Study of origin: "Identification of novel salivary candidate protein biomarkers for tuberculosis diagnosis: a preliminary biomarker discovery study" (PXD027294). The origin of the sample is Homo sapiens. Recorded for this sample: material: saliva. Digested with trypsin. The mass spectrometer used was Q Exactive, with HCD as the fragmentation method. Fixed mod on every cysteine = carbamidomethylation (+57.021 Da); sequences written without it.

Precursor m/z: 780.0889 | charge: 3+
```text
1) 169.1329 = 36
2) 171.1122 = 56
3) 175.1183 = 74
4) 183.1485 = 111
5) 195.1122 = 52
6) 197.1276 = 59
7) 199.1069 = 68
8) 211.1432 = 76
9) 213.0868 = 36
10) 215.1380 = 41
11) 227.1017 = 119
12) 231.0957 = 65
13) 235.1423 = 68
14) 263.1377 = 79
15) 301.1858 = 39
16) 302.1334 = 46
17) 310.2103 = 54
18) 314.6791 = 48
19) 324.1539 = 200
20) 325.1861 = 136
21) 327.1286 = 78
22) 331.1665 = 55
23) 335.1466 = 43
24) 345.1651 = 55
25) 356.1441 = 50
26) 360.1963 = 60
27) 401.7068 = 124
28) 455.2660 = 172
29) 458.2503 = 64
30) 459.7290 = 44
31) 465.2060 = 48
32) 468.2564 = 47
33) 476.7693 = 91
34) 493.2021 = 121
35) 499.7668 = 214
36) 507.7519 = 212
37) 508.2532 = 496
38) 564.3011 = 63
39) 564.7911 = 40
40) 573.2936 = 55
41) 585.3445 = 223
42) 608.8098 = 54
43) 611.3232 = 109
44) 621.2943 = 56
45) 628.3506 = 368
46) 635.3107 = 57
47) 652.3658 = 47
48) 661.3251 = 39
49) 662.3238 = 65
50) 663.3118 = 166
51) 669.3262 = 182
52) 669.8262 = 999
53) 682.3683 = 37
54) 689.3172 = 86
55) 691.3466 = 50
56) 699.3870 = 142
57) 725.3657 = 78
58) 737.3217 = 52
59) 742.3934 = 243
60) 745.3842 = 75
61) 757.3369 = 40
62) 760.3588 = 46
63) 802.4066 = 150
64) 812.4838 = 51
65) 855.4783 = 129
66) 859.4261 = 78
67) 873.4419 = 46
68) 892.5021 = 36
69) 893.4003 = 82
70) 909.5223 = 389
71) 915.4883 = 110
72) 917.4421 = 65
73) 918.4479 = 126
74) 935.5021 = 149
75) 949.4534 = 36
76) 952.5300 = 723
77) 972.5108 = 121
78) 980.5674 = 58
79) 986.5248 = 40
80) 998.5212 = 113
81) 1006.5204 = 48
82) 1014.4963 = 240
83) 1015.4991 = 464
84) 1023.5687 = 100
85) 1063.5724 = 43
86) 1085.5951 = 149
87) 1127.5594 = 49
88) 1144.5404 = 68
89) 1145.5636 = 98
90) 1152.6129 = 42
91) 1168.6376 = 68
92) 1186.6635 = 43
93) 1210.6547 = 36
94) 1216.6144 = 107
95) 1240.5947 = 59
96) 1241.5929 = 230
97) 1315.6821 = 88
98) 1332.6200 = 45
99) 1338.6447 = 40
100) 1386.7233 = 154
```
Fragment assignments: 171.1122 b(2), 175.1183 y(1), 302.1334 int(TEA), 310.2103 int(PVL), 314.6791 y(5)++, 325.1861 int(PLN), 356.1441 int(PEE), 360.1963 y(3), 468.2564 y(8)-NH3++, 476.7693 y(8)++, 493.2021 int(PEEH), 611.3232 y(5)-NH3, 628.3506 y(5), 635.3107 a(6), 663.3118 b(6), 725.3657 y(6)-NH3, 742.3934 y(6), 760.3588 b(7), 855.4783 y(7), 859.4261 b(8), 935.5021 y(8)-NH3, 952.5300 y(8), 972.5108 b(9), 1023.5687 y(9), 1085.5951 b(10), 1152.6129 y(10), 1168.6376 b(11)-H2O, 1315.6821 b(12), 1386.7233 b(13)
Putative peptide: VAPEEHPVLLTEAPLNPK(+43.01)ANR
Estimated confidence: 90%
Modifications: carbamylation on K18; Theoretical neutral mass: 2337.2441 Da; Matched intensity: 32%; Cleavages seen: 14 of 20; Precursor neutral mass: 2337.245 Da; Order taken from the database: V1-A2, P3-H6, P17-K18, A19-N20